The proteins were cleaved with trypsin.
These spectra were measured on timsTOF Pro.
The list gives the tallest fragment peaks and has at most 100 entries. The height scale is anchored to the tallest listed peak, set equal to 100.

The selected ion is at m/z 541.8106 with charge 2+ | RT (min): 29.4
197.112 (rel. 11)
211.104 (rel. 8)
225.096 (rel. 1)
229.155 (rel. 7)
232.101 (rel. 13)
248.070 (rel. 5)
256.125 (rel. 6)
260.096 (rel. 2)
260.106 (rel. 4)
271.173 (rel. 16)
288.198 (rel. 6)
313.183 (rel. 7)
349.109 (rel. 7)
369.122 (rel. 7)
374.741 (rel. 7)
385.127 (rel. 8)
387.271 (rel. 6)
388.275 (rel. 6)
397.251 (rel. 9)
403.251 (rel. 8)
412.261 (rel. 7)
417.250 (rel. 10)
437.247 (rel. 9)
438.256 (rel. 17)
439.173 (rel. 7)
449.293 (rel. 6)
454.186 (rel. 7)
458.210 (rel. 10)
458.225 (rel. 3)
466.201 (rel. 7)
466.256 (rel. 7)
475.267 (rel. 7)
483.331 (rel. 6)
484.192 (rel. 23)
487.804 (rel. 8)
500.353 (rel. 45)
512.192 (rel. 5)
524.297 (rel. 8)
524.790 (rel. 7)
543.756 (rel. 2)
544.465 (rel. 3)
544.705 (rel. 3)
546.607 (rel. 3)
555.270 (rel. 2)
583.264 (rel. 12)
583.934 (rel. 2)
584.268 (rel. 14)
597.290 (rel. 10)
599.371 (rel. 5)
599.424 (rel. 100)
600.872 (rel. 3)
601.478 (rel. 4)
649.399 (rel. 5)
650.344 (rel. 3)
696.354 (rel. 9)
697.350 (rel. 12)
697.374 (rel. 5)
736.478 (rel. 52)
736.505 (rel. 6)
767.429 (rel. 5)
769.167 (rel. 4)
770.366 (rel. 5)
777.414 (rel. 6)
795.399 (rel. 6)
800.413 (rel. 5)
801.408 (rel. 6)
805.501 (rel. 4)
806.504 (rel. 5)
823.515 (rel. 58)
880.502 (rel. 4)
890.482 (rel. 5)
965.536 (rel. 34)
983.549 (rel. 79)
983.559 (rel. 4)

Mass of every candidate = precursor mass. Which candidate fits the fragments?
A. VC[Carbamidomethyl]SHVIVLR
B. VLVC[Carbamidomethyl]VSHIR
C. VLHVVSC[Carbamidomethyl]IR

The answer is A. Matching the b and y ions to the spectrum gives 12 for A, 2 for B and 3 for C.

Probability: 99%
Annotation: 225.096 is internal SH, 248.070 is internal C[Carbamidomethyl]S, 260.106 is b2, 271.173 is y2-17, 288.198 is y2, 385.127 is internal C[Carbamidomethyl]SH, 387.271 is y3, 403.251 is y7-18^2, 412.261 is y7^2, 437.247 is internal SHVI, 483.331 is y4-17, 484.192 is b4, 500.353 is y4, 555.270 is a5, 583.264 is b5, 599.424 is y5, 696.354 is b6, 736.478 is y6, 777.414 is b7-18, 805.501 is y7-18, 806.504 is y7-17, 823.515 is y7, 890.482 is b8-18, 965.536 is y8-18, 983.549 is y8